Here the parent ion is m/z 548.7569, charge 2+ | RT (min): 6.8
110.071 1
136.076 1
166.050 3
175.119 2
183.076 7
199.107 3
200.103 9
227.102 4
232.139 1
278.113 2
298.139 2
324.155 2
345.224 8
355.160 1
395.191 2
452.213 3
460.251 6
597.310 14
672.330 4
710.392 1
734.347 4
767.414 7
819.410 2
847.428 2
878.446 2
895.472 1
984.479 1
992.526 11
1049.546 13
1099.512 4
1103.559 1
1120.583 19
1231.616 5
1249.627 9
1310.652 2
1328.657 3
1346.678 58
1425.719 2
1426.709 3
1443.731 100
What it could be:
1. YNFPSSEPR (confidence 90%)
Intensity explained: 4%
Backbone bonds with an ion: 3 of 8
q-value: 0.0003
Measured neutral mass: 1095.499 Da
What each peak is:
136.076	imm Y
175.119	y1
278.113	b2
672.330	y6
819.410	y7

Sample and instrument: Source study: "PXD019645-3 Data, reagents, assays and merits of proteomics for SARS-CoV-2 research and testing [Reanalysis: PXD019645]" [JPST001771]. Sample conditions: material: cells. The digesting enzyme was trypsin. Instrument used: Orbitrap Fusion Lumos.